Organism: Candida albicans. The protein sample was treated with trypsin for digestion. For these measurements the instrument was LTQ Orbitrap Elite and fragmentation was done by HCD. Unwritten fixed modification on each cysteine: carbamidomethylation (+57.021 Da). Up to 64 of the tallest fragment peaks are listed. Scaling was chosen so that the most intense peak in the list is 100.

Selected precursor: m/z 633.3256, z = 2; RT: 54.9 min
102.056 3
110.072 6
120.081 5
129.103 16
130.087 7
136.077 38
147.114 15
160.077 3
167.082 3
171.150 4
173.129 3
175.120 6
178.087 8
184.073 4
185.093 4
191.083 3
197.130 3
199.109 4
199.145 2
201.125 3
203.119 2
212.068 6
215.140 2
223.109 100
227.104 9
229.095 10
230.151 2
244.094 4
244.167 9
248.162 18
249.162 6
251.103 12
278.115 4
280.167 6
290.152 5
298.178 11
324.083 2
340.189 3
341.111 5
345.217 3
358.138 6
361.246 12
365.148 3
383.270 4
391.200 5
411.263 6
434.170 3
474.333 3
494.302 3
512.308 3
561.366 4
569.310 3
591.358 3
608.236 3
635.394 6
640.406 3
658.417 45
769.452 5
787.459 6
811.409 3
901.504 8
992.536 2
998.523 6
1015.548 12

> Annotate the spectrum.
[(147.114, "y1 +K"), (248.162, "y2 +T"), (361.246, "y3 +L"), (474.333, "y4 +L"), (561.366, "y5 +S"), (658.417, "y6 +P"), (787.459, "y7 +E"), (901.504, "y8 +N"), (1015.548, "y9 +N"), (251.103, "b2 +SY"), (365.148, "b3 +N"), (608.236, "b5 +NE"), (129.103, "y1-H2O"), (130.087, "y1-NH3"), (230.151, "y2-H2O"), (640.406, "y6-H2O"), (769.452, "y7-H2O"), (998.523, "y9-NH3"), (223.109, "a2"), (167.082, "int(PS-H2O)"), (173.129, "int(SL-CO)"), (185.093, "int(PS)"), (197.130, "int(LT-H2O)"), (199.109, "int(EP-CO)"), (201.125, "int(SL)"), (215.140, "int(LT)"), (227.104, "int(EP)"), (229.095, "int(NN)"), (244.094, "int(NE)"), (278.115, "int(YN)"), (280.167, "int(PSL-H2O)"), (298.178, "int(PSL)"), (358.138, "int(NNE)"), (411.263, "int(PSLL)"), (512.308, "int(PSLLT)"), (102.056, "E immonium"), (136.077, "Y immonium")]

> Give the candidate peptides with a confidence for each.
1. SYNNEPSLLTK	high